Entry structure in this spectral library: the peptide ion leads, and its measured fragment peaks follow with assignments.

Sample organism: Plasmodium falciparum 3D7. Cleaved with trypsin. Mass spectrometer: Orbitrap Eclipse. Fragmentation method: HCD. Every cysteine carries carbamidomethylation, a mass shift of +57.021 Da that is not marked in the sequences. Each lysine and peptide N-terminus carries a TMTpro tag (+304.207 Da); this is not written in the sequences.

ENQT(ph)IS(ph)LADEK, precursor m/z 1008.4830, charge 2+
(181.581,33), (181.588,22), (230.170,37), (233.180,17), (305.214,43) [whole tag]
(388.288,22), (406.262,15) [a1], (434.257,54) [b1], (451.320,49) [y1], (548.300,37) [b2]
(562.352,18) [y2-18], (565.327,11), (580.363,64) [y2], (648.364,19) [a3], (676.359,42) [b3]
(695.390,31) [y3], (759.396,100) [b4-98], (766.427,33) [y4], (777.407,12), (844.486,15)
(872.480,34) [b5-98], (879.511,15) [y5], (901.501,12), (901.998,18), (910.506,83)
(919.511,57), (941.501,25), (948.532,36) [y6-98], (959.502,23) [p-98^2], (1054.585,13)
(1061.616,28) [y7-98], (1144.651,22), (1240.650,21), (1258.659,12), (1642.852,10)
(1658.873,14), (1659.865,20), (1662.876,16), (1664.884,23), (1677.879,10)
Certainty: confident, 99%

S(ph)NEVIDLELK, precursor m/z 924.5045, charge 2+
(136.075,16), (181.586,36), (230.170,40), (232.176,12), (248.193,25)
(305.214,51) [whole tag], (370.135,11), (374.236,32), (388.288,19), (451.320,100) [y1]
(469.203,11), (488.279,19) [b2-98], (564.404,59) [y2], (589.327,17), (617.322,54) [b3-98]
(635.332,14), (688.396,19), (693.447,31) [y3], (716.390,56) [b4-98], (734.401,15)
(806.531,46) [y4], (829.474,33) [b5-98], (853.992,10), (867.001,10), (875.516,93) [p-98^2]
(884.522,30), (921.559,35) [y5], (944.502,68) [b6-98], (962.511,19), (1034.643,24) [y6]
(1044.626,9), (1057.585,24) [b7-98], (1186.628,37) [b8-98], (1204.640,13), (1299.711,13) [b9-98]
(1588.890,17), (1589.890,28), (1592.900,21), (1594.904,22), (1595.903,34)
Certainty: confident, 99%

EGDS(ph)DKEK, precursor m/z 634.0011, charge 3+
(230.171,52), (232.177,13), (233.181,27), (305.215,43) [whole tag], (388.289,24)
(406.263,11) [a1], (434.259,34) [b1], (451.322,38) [y1], (506.838,35) [y3^2], (564.352,13) [y4^2]
(580.365,20) [y2], (598.863,12) [y5-98^2], (601.344,100) [p-98^3], (606.308,38) [b3], (607.348,62)
(675.330,15) [b4-98], (684.886,13) [y7-98^2], (786.930,11), (790.357,30) [b5-98], (808.368,12)
(812.437,14), (820.451,14), (820.947,54), (821.445,77), (823.450,48)
(823.952,63), (829.952,21), (830.450,29), (832.456,18), (832.958,24)
(851.534,11), (852.531,12), (857.548,11), (1479.745,25), (1481.740,26)
(1485.761,11), (1487.762,17), (1489.768,17), (1491.776,24), (1493.775,18)
Certainty: confident, 99%

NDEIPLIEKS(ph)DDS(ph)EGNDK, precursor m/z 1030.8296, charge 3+
(110.071,11), (120.081,8), (136.076,17), (179.170,8), (181.586,44)
(230.170,47), (232.177,11), (233.180,22), (248.194,14), (305.215,69) [whole tag]
(322.242,8), (388.289,43), (390.304,8), (391.263,7) [a1], (418.299,19)
(419.258,21) [b1], (451.321,100) [y1], (461.305,7), (532.343,7), (534.286,49) [b2]
(564.406,7), (565.364,8), (566.349,11) [y2], (635.333,15) [a3], (663.328,81) [b3]
(737.413,14) [y4], (748.418,20) [a4], (776.412,76) [b4], (873.463,9) [b5], (909.418,13)
(935.476,10) [y6-98], (965.847,30), (986.549,19) [b6], (998.506,7), (1050.504,9) [y7-98]
(1060.060,11), (1069.570,7), (1099.631,7) [b7], (1232.117,7), (1368.197,12)
Certainty: confident, 99%

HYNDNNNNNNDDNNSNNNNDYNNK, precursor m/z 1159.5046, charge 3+
(136.076,14) [imm(Y)], (181.583,43), (181.589,7), (184.071,9), (212.066,16)
(229.093,22) [int(NN)], (230.077,11) [int(ND)], (230.170,25), (281.088,9), (305.214,56) [whole tag]
(309.083,11), (326.109,10), (327.093,7), (343.136,7) [int(NNN)], (344.120,8) [int(NDN)]
(388.288,37), (414.279,42) [a1], (424.109,7), (440.152,7), (442.273,100) [b1]
(451.320,65) [y1], (521.125,7), (565.363,50) [y2], (577.342,10) [a2], (605.337,35) [b2]
(662.379,16) [y3-17], (679.406,48) [y3], (691.383,7) [a3], (719.380,26) [b3], (825.444,8) [y4-17]
(834.407,42) [b4], (842.469,32) [y4], (948.450,22) [b5], (957.494,17) [y5], (965.475,7)
(1062.492,19) [b6], (1071.538,14) [y6], (1176.535,17) [b7], (1185.578,7) [y7], (1290.578,11) [b8]
Certainty: confident, 99%

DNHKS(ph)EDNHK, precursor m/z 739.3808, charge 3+
(110.071,9) [imm(H)], (181.584,29), (230.170,39), (232.177,11), (233.180,12)
(305.214,45) [whole tag], (388.288,35), (420.241,44) [b1], (451.320,55) [y1], (534.285,17) [b2]
(552.327,10) [b4^2], (586.837,9) [b5-98^2], (588.379,28) [y2], (643.348,14) [a3], (668.933,10)
(671.343,20) [b3], (690.909,13), (701.050,24), (702.422,29) [y3], (706.722,100) [p-98^3]
(708.871,14) [b7-98^2], (712.726,19), (765.894,9) [b8-98^2], (817.449,9) [y4], (834.422,9) [b9-98^2]
(843.427,14), (849.962,11) [y9-98^2], (850.462,14) [y9-98^2+i], (944.997,10), (970.503,19)
(973.509,22), (979.014,30), (979.511,53), (982.019,44), (988.516,10)
(997.505,10), (1015.512,22) [y6-98], (1791.887,10), (1797.869,11), (1807.906,12)
Certainty: confident, 99%